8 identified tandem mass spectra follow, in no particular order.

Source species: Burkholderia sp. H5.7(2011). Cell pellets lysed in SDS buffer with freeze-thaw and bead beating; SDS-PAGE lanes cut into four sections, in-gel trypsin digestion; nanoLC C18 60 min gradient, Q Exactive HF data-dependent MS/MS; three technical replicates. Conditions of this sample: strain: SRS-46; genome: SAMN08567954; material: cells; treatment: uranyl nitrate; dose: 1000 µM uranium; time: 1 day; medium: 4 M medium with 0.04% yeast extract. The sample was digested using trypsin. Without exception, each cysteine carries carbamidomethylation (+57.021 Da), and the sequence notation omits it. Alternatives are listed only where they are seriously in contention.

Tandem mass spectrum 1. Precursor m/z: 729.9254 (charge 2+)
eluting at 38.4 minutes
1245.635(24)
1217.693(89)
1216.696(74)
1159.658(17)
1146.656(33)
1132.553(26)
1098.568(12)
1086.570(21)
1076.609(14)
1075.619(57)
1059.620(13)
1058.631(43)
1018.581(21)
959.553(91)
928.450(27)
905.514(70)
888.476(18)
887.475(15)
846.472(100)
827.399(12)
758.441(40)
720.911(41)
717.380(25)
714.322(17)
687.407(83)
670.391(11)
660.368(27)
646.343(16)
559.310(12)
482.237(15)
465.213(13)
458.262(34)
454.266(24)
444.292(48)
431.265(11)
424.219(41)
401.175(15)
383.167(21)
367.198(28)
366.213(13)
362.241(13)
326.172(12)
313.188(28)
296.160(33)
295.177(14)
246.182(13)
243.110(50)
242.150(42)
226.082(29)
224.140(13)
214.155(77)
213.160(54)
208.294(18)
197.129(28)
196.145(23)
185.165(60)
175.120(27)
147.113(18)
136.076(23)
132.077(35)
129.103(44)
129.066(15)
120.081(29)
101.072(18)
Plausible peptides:
  QIAAGIFAPLDKSK - 0.99
Elemental formula: C67H111N17O19 | Precursor error: +8.2 ppm | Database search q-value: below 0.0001 | Measured neutral mass: 1457.836 Da
What each peak is: y1 +K 147.113, y3 +KS 362.241, y6 +PLD 687.407, y7 +A 758.441, y8 +F 905.514, y10 +GI 1075.619, y11 +A 1146.656, y12 +A 1217.693, b2 +QI 242.150, b3 +A 313.188, y1-H2O 129.103, b2-H2O 224.140, b3-H2O 295.177, b3-NH3 296.160, b4-H2O 366.213, b4-NH3 367.198, b5-NH3 424.219, a1 101.072, a2 214.155, prec-H2O++ 720.911, internal AG 129.066, internal PLD 326.172, internal PLDK 454.266, immonium F 120.081
Further peaks fit a co-eluting peptide: NQGTVISVTDGIVR (2+, m/z 729.90): y1 175.120, b2 243.110, y4 444.292, y6 660.368, y8 846.472, y9 959.553, y10 1058.631, y12 1216.696

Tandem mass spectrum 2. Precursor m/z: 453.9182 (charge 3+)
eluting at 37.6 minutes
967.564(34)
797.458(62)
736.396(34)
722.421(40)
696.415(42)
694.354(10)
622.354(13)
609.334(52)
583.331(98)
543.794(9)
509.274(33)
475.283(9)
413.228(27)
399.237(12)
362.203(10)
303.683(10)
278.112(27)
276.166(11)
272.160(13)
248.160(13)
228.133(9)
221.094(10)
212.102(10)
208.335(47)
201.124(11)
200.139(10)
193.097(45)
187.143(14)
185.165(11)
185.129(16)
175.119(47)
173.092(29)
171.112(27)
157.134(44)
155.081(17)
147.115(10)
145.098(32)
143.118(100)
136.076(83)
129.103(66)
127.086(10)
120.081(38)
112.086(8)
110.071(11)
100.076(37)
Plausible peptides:
  ATGYGLTLGIHTR - 0.99
Elemental formula: C60H98N18O18 | Precursor error: +1.6 ppm | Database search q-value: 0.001 | Measured neutral mass: 1358.733 Da
What each peak is: y1 +R 175.119, y2 +T 276.166, y3 +H 413.228, y5 +GI 583.331, y6 +L 696.415, y7 +T 797.458, y7++ 399.237, y9 +GL 967.564, b2 +AT 173.092, y9-H2O++ 475.283, b2-H2O 155.081, b3-H2O 212.102, a2 145.098, internal GY-CO 193.097, internal GY 221.094, internal GLT 272.160, internal GYG 278.112, immonium H 110.071, immonium R-NH3 112.086, immonium Y 136.076
Further peaks fit a co-eluting peptide: GLNIFNTK (2+, m/z 453.76): y1 147.115, b2 171.112, y2 248.160, y3 362.203, y4 509.274, y5 622.354, y6 736.396

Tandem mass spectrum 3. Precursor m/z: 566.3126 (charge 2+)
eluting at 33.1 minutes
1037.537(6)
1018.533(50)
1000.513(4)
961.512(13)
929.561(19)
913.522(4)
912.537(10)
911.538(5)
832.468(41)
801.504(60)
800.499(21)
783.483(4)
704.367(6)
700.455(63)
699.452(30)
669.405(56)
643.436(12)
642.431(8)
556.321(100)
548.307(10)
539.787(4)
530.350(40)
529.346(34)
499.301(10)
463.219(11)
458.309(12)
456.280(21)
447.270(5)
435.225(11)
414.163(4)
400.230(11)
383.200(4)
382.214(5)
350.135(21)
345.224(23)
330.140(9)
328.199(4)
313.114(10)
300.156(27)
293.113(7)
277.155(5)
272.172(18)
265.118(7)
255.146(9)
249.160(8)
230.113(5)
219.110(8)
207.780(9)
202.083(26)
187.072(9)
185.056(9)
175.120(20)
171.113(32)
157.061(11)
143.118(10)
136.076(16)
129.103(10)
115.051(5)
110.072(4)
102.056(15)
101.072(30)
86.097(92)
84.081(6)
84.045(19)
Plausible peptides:
  IGEYLGVQPR - 0.99
Elemental formula: C51H82N14O15 | Precursor error: +2.0 ppm | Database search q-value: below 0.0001 | Measured neutral mass: 1130.611 Da
What each peak is: y1 +R 175.120, y2 +P 272.172, y3 +Q 400.230, y4 +V 499.301, y5 +G 556.321, y6 +L 669.405, y7 +Y 832.468, y8 +E 961.512, y9 +G 1018.533, b2 +IG 171.113, b3 +E 300.156, b4 +Y 463.219, y2-NH3 255.146, y3-NH3 383.200, a2 143.118, a4 435.225, internal GE 187.072, internal YL-CO 249.160, internal EY-CO 265.118, internal YL 277.155, internal EY 293.113, internal GEY 350.135, immonium E-H2O 84.045, immonium L/I 86.097, immonium Q 101.072, immonium E 102.056, immonium Y 136.076
Further peaks fit a co-eluting peptide: SNQTGIAIGLR (2+, m/z 565.32): b2 202.083, b3 330.140, y3 345.224, y4 458.309, y5 529.346, y6 642.431, y7 699.452, y8 800.499

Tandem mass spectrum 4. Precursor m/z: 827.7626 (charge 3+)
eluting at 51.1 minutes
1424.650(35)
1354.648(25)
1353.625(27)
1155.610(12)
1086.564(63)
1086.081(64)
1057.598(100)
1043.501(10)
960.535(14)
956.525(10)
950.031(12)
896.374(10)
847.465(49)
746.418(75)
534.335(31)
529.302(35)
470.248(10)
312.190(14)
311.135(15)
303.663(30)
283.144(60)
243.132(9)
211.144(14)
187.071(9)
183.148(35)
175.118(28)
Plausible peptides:
  YFGTDGIRGTVGEAPITPDFVLR - 0.90
Elemental formula: C113H173N29O34 | Precursor error: -1.6 ppm | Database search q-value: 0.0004 | Measured neutral mass: 2480.266 Da
What each peak is: y1 +R 175.118, y4 +FVL 534.335, y6 +PD 746.418, y7 +T 847.465, y8 +I 960.535, y9 +P 1057.598, y9++ 529.302, y21++ 1086.081, b2 +YF 311.135, b13 1353.625, b14 +A 1424.650, a2 283.144, internal PI-CO 183.148, internal GE 187.071, internal PI 211.144, internal PIT 312.190

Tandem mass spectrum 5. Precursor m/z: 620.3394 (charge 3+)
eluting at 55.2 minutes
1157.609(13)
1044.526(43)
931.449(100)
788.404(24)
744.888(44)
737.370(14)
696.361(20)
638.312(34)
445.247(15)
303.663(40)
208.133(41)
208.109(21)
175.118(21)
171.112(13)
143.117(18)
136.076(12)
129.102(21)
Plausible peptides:
  LGISPSFLIGHVGYWGR - 0.99
Elemental formula: C89H131N23O21 | Precursor error: +4.0 ppm | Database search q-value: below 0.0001 | Measured neutral mass: 1857.996 Da
What each peak is: y1 +R 175.118, y6 737.370, y8 +GH 931.449, y9 +I 1044.526, y10 +L 1157.609, y12++ +SF 696.361, y13++ +P 744.888, y14++ +S 788.404, b2 +LG 171.112, a2 143.117, immonium Y 136.076

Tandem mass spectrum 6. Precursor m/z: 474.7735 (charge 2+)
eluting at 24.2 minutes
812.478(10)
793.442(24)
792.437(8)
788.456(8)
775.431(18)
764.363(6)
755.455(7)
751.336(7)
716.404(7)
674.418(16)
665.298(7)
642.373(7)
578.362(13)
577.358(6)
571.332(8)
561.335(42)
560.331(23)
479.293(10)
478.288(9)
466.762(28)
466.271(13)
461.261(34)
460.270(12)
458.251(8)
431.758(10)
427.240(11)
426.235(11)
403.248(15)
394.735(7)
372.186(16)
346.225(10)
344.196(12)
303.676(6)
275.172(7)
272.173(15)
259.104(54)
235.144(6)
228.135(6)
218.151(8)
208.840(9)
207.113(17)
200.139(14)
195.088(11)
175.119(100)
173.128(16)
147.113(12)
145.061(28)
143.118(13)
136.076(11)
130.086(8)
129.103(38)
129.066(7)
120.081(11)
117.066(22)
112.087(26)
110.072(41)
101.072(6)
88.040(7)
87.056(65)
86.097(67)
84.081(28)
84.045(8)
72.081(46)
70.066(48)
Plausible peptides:
  AQTAVRFR - 0.90
Elemental formula: C41H69N15O11 | Precursor error: +2.5 ppm | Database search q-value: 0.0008 | Measured neutral mass: 947.532 Da
What each peak is: y1 +R 175.119, y3 +RF 478.288, y4 +V 577.358, b4 372.186, y3-NH3 461.261, y4-NH3 560.331, a4 344.196, internal VRF 403.248, immonium V 72.081, immonium Q-NH3 84.045, immonium Q 101.072, immonium R-NH3 112.087, immonium F 120.081

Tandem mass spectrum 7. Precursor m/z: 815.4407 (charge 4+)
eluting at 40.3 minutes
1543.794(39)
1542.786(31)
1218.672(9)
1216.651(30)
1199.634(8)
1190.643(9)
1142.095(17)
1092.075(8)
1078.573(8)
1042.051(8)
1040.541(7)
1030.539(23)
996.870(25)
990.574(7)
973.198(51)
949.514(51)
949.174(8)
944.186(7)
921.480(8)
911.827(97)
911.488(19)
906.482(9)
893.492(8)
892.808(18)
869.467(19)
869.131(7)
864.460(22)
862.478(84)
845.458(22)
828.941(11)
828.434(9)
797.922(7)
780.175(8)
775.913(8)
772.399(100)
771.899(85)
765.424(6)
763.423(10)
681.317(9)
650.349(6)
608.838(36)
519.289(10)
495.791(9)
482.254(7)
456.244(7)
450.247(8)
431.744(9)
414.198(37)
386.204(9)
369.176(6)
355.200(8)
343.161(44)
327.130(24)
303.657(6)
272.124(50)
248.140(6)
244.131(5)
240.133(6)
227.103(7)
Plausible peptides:
  AAEAALGAAHITVNKNAIPNDPEKPFVTSGVR - 0.90
Elemental formula: C143H232N42O45 | Precursor error: +5.5 ppm | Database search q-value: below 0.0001 | Measured neutral mass: 3257.734 Da
What each peak is: y5 519.289, y7 +FV 765.424, y8 +P 862.478, y8++ 431.744, y9 +K 990.574, y9++ 495.791, y11++ +PE 608.838, y14 +PND 1542.786, y14++ 771.899, y15++ +I 828.434, y19++ 1042.051, y26+++ 911.488, y27+++ +L 949.174, b3 +AAE 272.124, b4 +A 343.161, b5 +A 414.198, y8-NH3 845.458, y11-NH3 1199.634, a3 244.131, a5 386.204, internal PE 227.103, internal PND 327.130, internal PEK 355.200, internal PNDPEK 681.317, y14++ isotope 772.399, y15++ isotope 828.941, y14 isotope 1543.794

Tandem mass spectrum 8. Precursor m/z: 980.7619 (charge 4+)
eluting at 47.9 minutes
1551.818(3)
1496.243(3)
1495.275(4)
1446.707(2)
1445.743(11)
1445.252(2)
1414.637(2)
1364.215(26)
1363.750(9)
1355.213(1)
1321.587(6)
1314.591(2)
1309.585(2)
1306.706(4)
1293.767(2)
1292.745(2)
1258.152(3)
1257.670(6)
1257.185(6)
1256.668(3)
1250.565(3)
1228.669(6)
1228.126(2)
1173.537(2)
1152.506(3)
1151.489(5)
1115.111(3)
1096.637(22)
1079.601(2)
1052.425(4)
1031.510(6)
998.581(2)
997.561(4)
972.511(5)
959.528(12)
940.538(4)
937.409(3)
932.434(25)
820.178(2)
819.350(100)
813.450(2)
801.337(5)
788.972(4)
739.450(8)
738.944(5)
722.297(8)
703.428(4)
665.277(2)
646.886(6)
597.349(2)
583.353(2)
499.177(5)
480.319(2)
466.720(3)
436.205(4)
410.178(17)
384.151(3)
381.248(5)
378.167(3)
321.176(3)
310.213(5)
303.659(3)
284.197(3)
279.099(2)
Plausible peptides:
  IAVTEANKLGVPVIAVVDTNHSPEGVDYVIPGNDDSSK - 0.90
Elemental formula: C171H275N45O60 | Precursor error: +8.5 ppm | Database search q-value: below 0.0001 | Measured neutral mass: 3919.018 Da
What each peak is: y3 +SSK 321.176, y4 +D 436.205, y6 +ND 665.277, y7 +G 722.297, y8 +P 819.350, y8++ 410.178, y9 +I 932.434, y9++ 466.720, y10 +V 1031.510, y12 +DY 1309.585, b3 +IAV 284.197, b9 940.538, b10 +G 997.561, b11 +V 1096.637, b12++ +P 597.349, b13 +V 1292.745, b13++ 646.886, b14++ +I 703.428, b15++ +A 738.944, b22++ 1115.111, b25++ +PEG 1256.668, b28++ +VDY 1445.252, y8-H2O 801.337, b11-NH3 1079.601, b27-NH3++ 1355.213, internal DY 279.099, internal PVI 310.213, internal VDY 378.167, internal PVIA 381.248, internal PGND 384.151, internal PVIAV 480.319, internal PGNDD 499.177, b15++ isotope 739.450